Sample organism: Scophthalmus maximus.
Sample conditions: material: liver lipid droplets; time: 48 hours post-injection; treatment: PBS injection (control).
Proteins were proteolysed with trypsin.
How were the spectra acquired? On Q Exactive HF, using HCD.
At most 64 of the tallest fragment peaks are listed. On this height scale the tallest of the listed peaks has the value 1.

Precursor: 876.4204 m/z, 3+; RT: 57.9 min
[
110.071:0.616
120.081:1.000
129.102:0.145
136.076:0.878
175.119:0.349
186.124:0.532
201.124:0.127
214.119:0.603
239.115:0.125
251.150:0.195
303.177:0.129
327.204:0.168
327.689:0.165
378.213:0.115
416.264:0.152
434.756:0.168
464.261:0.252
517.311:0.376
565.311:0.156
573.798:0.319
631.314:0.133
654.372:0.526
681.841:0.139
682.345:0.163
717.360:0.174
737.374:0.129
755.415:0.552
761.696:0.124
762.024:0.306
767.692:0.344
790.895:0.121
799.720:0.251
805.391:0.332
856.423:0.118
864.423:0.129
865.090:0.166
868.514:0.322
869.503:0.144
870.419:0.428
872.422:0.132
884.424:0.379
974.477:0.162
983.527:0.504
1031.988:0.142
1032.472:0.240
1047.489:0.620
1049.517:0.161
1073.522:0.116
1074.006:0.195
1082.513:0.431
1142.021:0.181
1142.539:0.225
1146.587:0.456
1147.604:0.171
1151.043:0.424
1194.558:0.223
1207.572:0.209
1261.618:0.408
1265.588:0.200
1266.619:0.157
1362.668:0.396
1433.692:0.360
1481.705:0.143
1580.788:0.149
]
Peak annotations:
175.119: y1 +R
303.177: y2 +Q
416.264: y3 +L
517.311: y4 +T
654.372: y5 +H
327.689: y5(2+)
755.415: y6 +T
378.213: y6(2+)
868.514: y7 +L
434.756: y7(2+)
983.527: y8 +D
1146.587: y9 +Y
573.798: y9(2+)
1261.618: y10 +D
631.314: y10(2+)
1362.668: y11 +T
681.841: y11(2+)
1433.692: y12 +A
717.360: y12(2+)
1580.788: y13 +F
790.895: y13(2+)
872.422: y14(2+) +Y
974.477: y16(2+) +GF
1031.988: y17(2+) +D
1082.513: y18(2+) +T
1151.043: y19(2+) +H
767.692: y19(3+)
1207.572: y20(2+) +L
805.391: y20(3+)
214.119: b2 +NV
327.204: b3 +L
464.261: b4 +H
565.311: b5 +T
884.424: b8 +DGF
1047.489: b9 +Y
1194.558: b10 +F
1265.588: b11 +A
1074.006: y18-NH3(2+)
1142.021: y19-H2O(2+)
1142.539: y19-NH3(2+)
186.124: a2
870.419: p-H2O(3+)
239.115: internal-HT
251.150: internal-LH
110.071: immonium H
120.081: immonium F
136.076: immonium Y
682.345: y11(2+)+i
Top hit: NVLHTDGFYFATDYDLTHTLQR
Confidence: 99%
Modifications: none | Elemental formula: C119H171N31O37 | Error: -2.2 ppm | Intensity explained: 85% | Cleavages seen: 19 of 21 | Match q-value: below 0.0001 | Precursor neutral mass: 2626.239 Da | Residues whose order the peaks leave open: N1-V2, G7-F8